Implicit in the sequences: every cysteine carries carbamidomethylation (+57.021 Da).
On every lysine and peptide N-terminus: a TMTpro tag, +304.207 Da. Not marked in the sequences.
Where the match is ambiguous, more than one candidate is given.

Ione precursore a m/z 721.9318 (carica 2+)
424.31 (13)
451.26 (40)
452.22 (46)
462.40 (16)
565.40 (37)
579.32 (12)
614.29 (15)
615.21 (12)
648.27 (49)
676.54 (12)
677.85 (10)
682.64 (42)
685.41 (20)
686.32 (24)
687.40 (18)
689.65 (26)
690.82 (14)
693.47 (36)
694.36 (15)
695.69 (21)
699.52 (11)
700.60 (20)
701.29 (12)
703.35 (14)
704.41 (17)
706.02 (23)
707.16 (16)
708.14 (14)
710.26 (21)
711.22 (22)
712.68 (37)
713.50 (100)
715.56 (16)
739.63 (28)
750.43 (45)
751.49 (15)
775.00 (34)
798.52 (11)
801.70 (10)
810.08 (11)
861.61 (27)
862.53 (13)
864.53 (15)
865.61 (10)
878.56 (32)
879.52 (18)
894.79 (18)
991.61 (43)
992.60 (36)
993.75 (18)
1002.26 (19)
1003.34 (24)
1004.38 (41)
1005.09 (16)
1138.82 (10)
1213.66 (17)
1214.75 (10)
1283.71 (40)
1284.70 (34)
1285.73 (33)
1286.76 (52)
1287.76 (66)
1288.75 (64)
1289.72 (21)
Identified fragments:
y1: 451.26
y2: 579.32
y4: 750.43
y5: 878.56
y6: 991.61
b1: 452.22
b2: 565.40
b5: 864.53
a1: 424.31
y3 or b3: 693.47
parent-H2O^2+: 712.68
y4 isotope: 751.49
b5 isotope: 865.61
y5 isotope: 879.52
Top candidate: FIQGNQK
Conf.: secure
Mods: only the fixed ones | Elemental formula: C53[13C]14H109N13[15N]4O17 | Precursor mass error: -3.3 ppm | Share of listed intensity explained: 25% | Organism: Homo sapiens

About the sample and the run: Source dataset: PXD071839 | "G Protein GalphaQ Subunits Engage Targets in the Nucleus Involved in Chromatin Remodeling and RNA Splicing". Material from Homo sapiens was analysed. Sample details: strain: HEK293A; material: cells; extract: streptavidin pulldown of biotinylated proteins; multiplexed conditions: Galphaq(Q209L)-TurboID, Galphaq(wild type)-TurboID, TurboID-CaaX control. Digestion: trypsin. These are CID spectra acquired on Orbitrap Fusion. Expect fragment mass errors of up to 0.5 m/z.